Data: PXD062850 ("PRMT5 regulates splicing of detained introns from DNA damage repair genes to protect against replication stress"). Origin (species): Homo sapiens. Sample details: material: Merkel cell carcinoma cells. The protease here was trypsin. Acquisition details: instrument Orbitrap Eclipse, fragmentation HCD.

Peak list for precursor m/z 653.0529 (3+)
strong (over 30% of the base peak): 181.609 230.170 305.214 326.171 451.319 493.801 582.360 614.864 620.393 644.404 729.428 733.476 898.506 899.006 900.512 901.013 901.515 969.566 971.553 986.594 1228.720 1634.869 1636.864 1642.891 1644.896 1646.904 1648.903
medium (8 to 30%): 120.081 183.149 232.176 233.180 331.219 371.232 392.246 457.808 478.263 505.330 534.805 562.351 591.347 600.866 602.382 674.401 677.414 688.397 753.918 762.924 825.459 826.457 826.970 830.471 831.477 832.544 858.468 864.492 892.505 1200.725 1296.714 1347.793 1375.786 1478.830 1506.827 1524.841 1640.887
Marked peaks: {"y1 +K[+304.2071]": 451.32, "y2 +M": 582.36, "y3 +F": 729.43, "y4 +E": 858.47, "y5 +L": 971.55, "y8 +PLD": 1296.71, "b1 +[+304.2071]-S": 392.25, "b2 +L": 505.33, "b3++ +R": 331.22, "b6 +PLD": 986.59, "b6++": 493.80, "b8 +LE": 1228.72, "b8++": 614.86, "b9 +F": 1375.79, "b9++": 688.40, "b10 +M": 1506.83, "b10++": 753.92, "b3-NH3": 644.40, "b4-NH3++": 371.23, "b6-NH3": 969.57, "a8": 1200.73, "a9": 1347.79, "a10": 1478.83, "internal-PLD": 326.17, "immonium F": 120.08, "tag ion": 305.21}
Best match: [+304.2071]-SLRPLDLEFMK[+304.2071]
Conf.: 0.95
Other possibilities: [+304.2071]-SLRPLDIEFMK[+304.2071] 0.05
I/L variants: identical fragment masses.
Calculated mass: 1956.1363 Da | Share of listed intensity explained: 43% | Cleavages seen: 8 of 10